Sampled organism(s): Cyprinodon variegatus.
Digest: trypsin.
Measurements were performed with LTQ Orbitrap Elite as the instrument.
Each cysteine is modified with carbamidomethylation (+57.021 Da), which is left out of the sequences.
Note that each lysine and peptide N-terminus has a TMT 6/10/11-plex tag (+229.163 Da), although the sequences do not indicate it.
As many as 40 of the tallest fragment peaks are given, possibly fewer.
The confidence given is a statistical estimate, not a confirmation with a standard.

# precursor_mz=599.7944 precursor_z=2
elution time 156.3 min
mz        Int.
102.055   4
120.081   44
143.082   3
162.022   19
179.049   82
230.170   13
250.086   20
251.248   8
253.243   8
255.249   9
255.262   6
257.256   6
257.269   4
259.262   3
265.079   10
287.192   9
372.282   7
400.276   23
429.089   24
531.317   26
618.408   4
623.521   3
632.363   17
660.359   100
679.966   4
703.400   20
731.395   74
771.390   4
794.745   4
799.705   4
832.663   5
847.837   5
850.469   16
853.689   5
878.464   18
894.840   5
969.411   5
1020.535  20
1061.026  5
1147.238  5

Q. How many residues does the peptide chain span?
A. 9 residues.

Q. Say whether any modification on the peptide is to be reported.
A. None.

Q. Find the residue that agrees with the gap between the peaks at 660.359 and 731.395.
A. Spacing 71.036 -> alanine (A), residue mass 71.037.

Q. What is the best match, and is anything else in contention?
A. {"GLMEAFAAC": 0.99}

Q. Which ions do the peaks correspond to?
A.
imm E	102.06
imm F	120.08
internal-AA	143.08
y1	179.05
intact tag	230.17
y2	250.09
b1	287.19
a2	372.28
b2	400.28
b3	531.32
a4	632.36
b4	660.36
a5	703.40
b5	731.40
a6	850.47
b6	878.46
b8	1020.54